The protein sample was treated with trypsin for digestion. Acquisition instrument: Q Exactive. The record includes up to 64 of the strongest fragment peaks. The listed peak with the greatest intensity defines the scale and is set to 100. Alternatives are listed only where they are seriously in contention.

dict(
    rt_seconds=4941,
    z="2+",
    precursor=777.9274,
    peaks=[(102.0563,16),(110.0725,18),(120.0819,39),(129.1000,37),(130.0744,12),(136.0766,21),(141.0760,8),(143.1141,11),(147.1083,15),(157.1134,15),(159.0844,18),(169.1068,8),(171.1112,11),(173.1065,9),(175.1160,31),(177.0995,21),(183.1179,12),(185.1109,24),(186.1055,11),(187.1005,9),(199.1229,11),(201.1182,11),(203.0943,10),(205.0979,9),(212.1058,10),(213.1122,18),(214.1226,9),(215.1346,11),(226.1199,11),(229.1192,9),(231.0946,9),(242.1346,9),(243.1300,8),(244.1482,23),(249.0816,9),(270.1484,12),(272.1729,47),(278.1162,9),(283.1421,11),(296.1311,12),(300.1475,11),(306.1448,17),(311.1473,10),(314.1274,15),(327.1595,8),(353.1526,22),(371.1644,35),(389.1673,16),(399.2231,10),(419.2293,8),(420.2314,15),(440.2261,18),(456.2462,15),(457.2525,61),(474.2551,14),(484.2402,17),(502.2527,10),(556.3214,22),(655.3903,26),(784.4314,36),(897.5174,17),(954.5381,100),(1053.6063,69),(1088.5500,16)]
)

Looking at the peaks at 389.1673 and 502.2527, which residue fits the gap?
A difference of 113.0854 is observed; it matches leucine or isoleucine (L/I), residue mass 113.0841.

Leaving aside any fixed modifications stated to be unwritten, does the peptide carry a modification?
No, none.

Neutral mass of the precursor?
1553.840 Da [(m/z − 1.00728) × 2].

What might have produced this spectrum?
ETTGIVGLEVVPNAR
Assignment confidence: 0.99
Next best: none

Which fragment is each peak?
- 457.2525: y4
- 556.3214: y5
- 655.3903: y6
- 784.4314: y7
- 897.5174: y8
- 954.5381: y9
- 1053.6063: y10
- 231.0946: b2
- 389.1673: b4
- 502.2527: b5
- 440.2261: y4-17
- 484.2402: b5-18
- 102.0563: a1
- 474.2551: a5
- 283.1421: PNA internal
- 399.2231: VGLE internal

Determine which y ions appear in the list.
y4, y5, y6, y7, y8, y9 and y10.